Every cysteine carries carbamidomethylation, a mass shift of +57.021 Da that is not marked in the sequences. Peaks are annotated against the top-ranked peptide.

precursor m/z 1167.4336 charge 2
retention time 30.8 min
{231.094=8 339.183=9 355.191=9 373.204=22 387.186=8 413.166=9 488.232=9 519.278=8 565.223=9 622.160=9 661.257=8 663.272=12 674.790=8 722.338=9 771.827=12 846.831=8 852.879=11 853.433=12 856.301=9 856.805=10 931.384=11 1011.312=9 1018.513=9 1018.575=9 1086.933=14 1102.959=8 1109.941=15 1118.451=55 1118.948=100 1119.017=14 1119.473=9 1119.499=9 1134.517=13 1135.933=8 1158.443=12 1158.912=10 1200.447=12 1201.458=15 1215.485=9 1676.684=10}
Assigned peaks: 373.20 y_3, 488.23 y_4, 722.34 y_6, 663.27 y_11++, 622.16 b_5, 355.19 y_3-H2O, 1118.45 precursor-H3PO4++, 1158.44 precursor-H2O++, 1158.91 precursor-NH3++, 413.17 int. ADPE, 1118.95 precursor-H3PO4++ M+1
Match: [+42.0106]-M[+15.9949]DDDSYSHHS[+79.9663]GLEYADPEK
Certainty: 0.70
Alternatives: [+42.0106]-M[+15.9949]DDDSYS[+79.9663]HHSGLEYADPEK (0.10); [+42.0106]-M[+15.9949]DDDSY[+79.9663]SHHSGLEYADPEK (0.05); something unlisted (0.15)
The site of the modification is ambiguous.
From protein: Caveolin-2 (CAV2, P51636); Position in protein: 14-32; Organism: Homo sapiens; Precursor neutral mass: 2332.853 Da

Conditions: Derived from Homo sapiens. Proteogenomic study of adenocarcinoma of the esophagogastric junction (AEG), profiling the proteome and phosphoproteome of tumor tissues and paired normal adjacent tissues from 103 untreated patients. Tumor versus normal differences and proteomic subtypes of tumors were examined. Digestion: trypsin. Acquired on autoflex.